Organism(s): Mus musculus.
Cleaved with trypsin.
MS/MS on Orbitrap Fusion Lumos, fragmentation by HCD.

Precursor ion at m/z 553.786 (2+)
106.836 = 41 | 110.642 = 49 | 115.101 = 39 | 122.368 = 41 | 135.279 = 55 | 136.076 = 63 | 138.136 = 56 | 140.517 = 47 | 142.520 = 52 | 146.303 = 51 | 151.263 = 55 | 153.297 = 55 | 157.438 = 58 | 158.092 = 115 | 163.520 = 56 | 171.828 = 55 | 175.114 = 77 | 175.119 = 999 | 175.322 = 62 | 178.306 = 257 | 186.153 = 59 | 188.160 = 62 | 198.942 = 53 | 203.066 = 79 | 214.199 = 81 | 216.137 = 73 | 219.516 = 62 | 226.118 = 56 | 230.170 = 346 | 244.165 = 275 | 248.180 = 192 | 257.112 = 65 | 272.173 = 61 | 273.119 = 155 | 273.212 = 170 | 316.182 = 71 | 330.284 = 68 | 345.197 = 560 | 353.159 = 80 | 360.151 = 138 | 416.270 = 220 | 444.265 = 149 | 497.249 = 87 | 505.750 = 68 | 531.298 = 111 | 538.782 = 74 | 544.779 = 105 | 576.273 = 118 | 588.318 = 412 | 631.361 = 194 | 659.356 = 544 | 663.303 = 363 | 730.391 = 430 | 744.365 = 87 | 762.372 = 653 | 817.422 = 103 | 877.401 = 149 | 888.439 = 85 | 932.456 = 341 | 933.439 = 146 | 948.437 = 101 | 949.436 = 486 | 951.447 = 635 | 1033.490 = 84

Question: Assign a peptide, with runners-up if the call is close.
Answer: (+229.16)-DVSGAASDR 99%

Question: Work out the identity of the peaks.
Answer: {"158.092": "y1-NH3+", "175.119": "y1+", "203.066": "internal SD", "230.170": "whole tag", "273.119": "y2-NH3+", "345.197": "b1+", "360.151": "y3-NH3+", "416.270": "a2+", "444.265": "b2+", "531.298": "b3+", "544.779": "parent-H2O++", "576.273": "y6+", "588.318": "b4+", "631.361": "a5+", "659.356": "b5+", "663.303": "y7+", "730.391": "b6+", "744.365": "y8-H2O+", "762.372": "y8+", "817.422": "b7+", "932.456": "b8+"}

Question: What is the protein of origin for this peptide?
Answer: Coatomer subunit beta (Copb1, Q9JIF7), residues 806 to 814.

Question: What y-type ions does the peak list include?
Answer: y1, y6, y7 and y8.